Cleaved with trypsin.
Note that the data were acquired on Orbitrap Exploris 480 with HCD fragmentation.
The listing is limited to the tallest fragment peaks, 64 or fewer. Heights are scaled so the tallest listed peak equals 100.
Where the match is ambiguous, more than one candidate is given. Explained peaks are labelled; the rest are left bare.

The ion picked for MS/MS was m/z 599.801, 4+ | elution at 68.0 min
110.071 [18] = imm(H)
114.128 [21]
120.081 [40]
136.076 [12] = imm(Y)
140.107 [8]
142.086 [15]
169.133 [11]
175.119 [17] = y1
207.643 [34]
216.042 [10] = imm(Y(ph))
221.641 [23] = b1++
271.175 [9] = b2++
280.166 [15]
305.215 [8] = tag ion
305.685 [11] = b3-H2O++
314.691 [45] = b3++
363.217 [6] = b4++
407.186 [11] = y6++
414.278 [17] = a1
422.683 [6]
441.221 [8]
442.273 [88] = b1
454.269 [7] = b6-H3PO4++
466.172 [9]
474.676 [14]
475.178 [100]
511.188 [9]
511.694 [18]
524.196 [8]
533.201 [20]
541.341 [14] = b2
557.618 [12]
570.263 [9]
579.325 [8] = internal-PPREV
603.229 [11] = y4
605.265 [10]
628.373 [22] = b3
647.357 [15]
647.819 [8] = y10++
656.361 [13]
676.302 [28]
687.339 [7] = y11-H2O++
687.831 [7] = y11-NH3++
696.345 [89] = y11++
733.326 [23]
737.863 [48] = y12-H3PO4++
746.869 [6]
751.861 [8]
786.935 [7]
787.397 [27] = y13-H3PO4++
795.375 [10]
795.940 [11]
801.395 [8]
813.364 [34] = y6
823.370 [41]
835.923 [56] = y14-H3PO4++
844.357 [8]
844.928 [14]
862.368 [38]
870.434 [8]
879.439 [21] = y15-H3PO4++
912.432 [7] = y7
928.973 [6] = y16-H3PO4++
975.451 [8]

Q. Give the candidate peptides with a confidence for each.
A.
- [+304.2071]-HVSPVT[+79.9663]PPREVPIY[+79.9663]ANR, probability 99%

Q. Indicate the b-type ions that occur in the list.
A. b1, b2, b3 and b4.